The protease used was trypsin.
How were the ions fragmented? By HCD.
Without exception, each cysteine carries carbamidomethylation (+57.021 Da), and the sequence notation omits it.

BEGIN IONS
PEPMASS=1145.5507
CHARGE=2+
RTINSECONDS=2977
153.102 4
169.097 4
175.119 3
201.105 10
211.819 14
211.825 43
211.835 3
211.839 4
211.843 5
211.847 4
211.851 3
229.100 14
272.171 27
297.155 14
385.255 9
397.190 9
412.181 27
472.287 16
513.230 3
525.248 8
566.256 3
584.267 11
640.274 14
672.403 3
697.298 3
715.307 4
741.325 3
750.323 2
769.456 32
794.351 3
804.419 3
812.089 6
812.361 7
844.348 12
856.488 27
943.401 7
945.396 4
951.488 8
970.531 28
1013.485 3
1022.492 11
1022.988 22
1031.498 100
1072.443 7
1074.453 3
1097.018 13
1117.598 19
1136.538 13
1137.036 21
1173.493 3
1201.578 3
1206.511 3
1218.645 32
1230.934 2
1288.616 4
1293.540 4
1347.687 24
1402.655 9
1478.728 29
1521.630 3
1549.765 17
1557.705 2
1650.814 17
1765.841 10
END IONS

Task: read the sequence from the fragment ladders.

In neutral form, the 2+ precursor at m/z 1145.5507 has a mass of 2289.087 Da.

In the y series, reading runs from the C-terminus and begins at water plus a proton (19.018):
y1 175.119: +156.101 = R
y2 272.171: +97.052 = P
y3 385.255: +113.084 = L/I
y4 472.287: +87.032 = S
y6 672.403: +200.116 = a gap that may be L/I + S, or T + V (this step gives no order)
y7 769.456: +97.053 = P
y8 856.488: +87.032 = S
y9 970.531: +114.043 = N
y10 1117.598: +147.067 = F
y11 1218.645: +101.047 = T
y12 1347.687: +129.042 = E
y13 1478.728: +131.041 = M
y14 1549.765: +71.037 = A
y15 1650.814: +101.049 = T
y16 1765.841: +115.027 = D
Subtracting the last y ion from MH+: 524.25 = a stretch of undetermined residues

From a start of one proton (1.007), the b ions read from the N-terminal end:
b2 229.100: +228.093 = a gap that may be D + L/I, or E + V, or M + P, or N + N (this step gives no order)
b4 397.190: +168.090 = a gap that may be A + P (this step gives no order)
b5 525.248: +128.058 = Q
b6 640.274: +115.026 = D
b7 741.325: +101.051 = T
b8 812.361: +71.036 = A
b9 943.401: +131.040 = M
b10 1072.443: +129.042 = E
b11 1173.493: +101.050 = T
b? 1521.630: +348.137 = a stretch of undetermined residues

That gives {228.093}{168.090}QDTAMETFNSP{200.116}SLPR; these steps do not settle the rest. L is written for L/I.

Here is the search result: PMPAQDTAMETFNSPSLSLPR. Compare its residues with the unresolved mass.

PM weighs 228.093, for the gap of 228.093.
PA weighs 168.090, for the gap of 168.090.
SL weighs 200.116, for the gap of 200.116.
Peptide mass: 2289.077 Da (calculated).

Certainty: secure, 99%
Fragment ions: 169.097 = internal PA, 175.119 = y(1), 201.105 = a(2), 229.100 = b(2), 272.171 = y(2), 297.155 = internal PAQ, 385.255 = y(3), 397.190 = b(4), 412.181 = internal PAQD, 472.287 = y(4), 513.230 = internal PAQDT, 525.248 = b(5), 584.267 = internal PAQDTA, 640.274 = b(6), 672.403 = y(6), 741.325 = b(7), 769.456 = y(7), 794.351 = b(8)-H2O, 812.361 = b(8), 856.488 = y(8), 943.401 = b(9), 970.531 = y(9), 1022.492 = y(19)-H2O++, 1022.988 = y(19)-NH3++, 1031.498 = y(19)++, 1072.443 = b(10), 1097.018 = y(20)++, 1117.598 = y(10), 1136.538 = precursor-H2O++, 1137.036 = precursor-NH3++, 1173.493 = b(11), 1218.645 = y(11), 1347.687 = y(12), 1478.728 = y(13), 1521.630 = b(14), 1549.765 = y(14), 1650.814 = y(15), 1765.841 = y(16)